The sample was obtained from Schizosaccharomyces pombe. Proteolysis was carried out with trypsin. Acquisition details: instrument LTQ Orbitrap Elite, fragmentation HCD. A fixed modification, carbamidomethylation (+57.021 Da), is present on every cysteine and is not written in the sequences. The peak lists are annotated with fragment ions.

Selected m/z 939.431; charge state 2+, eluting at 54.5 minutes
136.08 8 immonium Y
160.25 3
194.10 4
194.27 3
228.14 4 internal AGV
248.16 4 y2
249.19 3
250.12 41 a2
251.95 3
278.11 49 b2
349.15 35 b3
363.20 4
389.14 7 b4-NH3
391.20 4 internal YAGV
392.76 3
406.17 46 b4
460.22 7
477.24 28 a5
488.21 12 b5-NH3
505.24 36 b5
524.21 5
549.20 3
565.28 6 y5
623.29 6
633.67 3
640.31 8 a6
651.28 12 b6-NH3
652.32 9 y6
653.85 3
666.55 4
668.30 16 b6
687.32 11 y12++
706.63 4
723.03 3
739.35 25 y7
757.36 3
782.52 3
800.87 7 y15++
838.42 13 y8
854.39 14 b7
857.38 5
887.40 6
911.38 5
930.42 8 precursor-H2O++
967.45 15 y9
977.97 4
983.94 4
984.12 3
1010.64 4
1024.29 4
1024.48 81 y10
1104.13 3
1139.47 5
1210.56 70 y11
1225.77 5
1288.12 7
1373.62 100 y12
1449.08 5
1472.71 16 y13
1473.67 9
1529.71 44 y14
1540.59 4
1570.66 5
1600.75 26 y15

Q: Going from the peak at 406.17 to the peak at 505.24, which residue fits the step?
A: The two peaks differ by 99.07; this matches valine (V), residue mass 99.07.

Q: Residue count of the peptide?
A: Peptide length = 17 residues.

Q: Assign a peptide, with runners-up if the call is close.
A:
1. NYAGVYWGEVSSSETTK, almost certain

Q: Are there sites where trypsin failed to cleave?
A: It has none.